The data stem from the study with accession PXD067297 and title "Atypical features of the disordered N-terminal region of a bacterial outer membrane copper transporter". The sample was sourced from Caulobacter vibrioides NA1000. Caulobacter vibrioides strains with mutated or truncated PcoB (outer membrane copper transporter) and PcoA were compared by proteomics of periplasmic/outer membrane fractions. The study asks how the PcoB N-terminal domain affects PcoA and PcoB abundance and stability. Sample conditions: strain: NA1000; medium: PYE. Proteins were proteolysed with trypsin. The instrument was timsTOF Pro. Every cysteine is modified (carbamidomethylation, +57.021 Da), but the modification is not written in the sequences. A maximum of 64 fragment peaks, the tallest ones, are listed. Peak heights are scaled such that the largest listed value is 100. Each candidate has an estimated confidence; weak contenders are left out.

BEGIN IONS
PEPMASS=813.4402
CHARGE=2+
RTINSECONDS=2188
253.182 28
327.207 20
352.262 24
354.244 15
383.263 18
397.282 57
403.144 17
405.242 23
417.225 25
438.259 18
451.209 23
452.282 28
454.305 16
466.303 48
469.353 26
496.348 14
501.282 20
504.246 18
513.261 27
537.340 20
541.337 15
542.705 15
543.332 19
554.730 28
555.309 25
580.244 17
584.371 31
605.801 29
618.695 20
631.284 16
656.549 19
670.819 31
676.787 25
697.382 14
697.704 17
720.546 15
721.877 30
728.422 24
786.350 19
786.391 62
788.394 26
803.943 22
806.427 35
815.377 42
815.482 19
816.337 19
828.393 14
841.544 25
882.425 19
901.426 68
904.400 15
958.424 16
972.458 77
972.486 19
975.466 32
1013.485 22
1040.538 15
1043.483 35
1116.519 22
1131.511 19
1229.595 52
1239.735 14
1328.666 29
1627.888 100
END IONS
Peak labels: y9+ at 972.46, y8+ at 901.43, y7+ at 786.39, b4+ at 397.28, y12+ at 1229.60, y10+ at 1043.48, y13+ at 1328.67, y8++ at 451.21, y4+ at 501.28, b5+ at 496.35
Top hit: AILVVSAADGPMPQTR
Match probability: 99%
Close rivals: none close
Modifications: none
Molecular formula: C70H120N20O22S
Theoretical neutral mass: 1624.8607 Da
Precursor mass error: +3.2 ppm
Share of listed intensity explained: 25%
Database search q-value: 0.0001
Protein's organism: Caulobacter vibrioides